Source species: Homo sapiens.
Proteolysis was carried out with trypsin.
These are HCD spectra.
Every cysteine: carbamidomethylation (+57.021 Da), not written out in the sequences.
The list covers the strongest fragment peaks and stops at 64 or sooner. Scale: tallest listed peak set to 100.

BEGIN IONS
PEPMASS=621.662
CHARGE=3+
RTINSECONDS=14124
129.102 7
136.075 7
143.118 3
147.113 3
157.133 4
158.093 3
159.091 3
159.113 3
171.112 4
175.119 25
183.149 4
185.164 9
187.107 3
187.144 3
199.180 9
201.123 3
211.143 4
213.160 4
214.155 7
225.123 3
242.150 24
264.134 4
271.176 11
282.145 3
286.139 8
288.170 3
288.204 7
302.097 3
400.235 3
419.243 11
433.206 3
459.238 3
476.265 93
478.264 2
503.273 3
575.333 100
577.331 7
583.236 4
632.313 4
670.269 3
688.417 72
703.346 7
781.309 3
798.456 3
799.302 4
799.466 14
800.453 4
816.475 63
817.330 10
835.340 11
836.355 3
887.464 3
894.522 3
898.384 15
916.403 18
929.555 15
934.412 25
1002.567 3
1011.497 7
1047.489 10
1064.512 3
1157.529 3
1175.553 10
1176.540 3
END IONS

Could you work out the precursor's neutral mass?
A neutral mass of 1861.964 Da follows from (m/z − 1.00728) × 3.

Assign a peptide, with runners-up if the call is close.
* [Acetyl]-EKDGEFSVLQLVGMLR [99%]

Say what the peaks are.
y(1): 175.119
y(2): 288.204
y(3): 419.243
y(4): 476.265
y(5): 575.333
y(5)++: 288.170
y(6): 688.417
y(7): 816.475
y(8): 929.555
b(7): 835.340
b(8): 934.412
b(9): 1047.489
b(10): 1175.553
y(1)-NH3: 158.093
y(2)-NH3: 271.176
y(4)-NH3: 459.238
b(2)-H2O: 282.145
b(5)-H2O: 583.236
b(7)-H2O: 817.330
b(8)-H2O: 916.403
int SV-CO: 159.113
int VL-CO: 185.164
int SV: 187.107
int VL: 213.160
int LQ-CO: 214.155
int LQ: 242.150
int DGE: 302.097